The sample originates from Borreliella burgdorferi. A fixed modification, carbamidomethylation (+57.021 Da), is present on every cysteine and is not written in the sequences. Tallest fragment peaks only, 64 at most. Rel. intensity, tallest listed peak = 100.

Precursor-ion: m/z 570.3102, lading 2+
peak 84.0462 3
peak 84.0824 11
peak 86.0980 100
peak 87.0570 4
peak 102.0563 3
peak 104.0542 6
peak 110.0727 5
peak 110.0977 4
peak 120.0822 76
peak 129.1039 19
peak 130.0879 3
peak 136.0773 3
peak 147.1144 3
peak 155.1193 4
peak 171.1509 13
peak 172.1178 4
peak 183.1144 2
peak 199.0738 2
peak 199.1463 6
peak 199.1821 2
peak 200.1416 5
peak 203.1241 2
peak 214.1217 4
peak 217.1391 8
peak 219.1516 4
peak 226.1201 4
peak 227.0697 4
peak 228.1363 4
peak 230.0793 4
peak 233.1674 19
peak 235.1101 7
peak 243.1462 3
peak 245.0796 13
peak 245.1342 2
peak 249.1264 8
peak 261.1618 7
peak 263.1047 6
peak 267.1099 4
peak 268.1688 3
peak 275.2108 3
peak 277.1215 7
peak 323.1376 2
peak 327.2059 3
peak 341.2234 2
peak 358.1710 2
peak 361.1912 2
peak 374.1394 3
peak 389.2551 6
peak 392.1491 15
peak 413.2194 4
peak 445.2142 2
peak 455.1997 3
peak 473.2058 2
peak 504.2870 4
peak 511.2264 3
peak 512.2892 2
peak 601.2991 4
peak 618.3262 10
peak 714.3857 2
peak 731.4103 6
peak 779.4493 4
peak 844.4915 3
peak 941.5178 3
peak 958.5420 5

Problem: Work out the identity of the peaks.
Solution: 147.1144: y1; 228.1363: b2; 504.2870: b4; 618.3262: b5; 731.4103: b6; 129.1039: y1-H2O; 130.0879: y1-NH3; 512.2892: y8-NH3^2; 601.2991: b5-NH3; 714.3857: b6-NH3; 200.1416: a2; 235.1101: int DF-CO; 263.1047: int DF; 341.2234: int INI; 84.0824: imm. K-NH3; 86.0980: imm. L/I; 87.0570: imm. N; 120.0822: imm. F; 136.0773: imm. Y

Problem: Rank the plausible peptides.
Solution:
* [+42.0106]-GKYINIDFK | 0.99

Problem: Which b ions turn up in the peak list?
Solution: b2, b4, b5 and b6.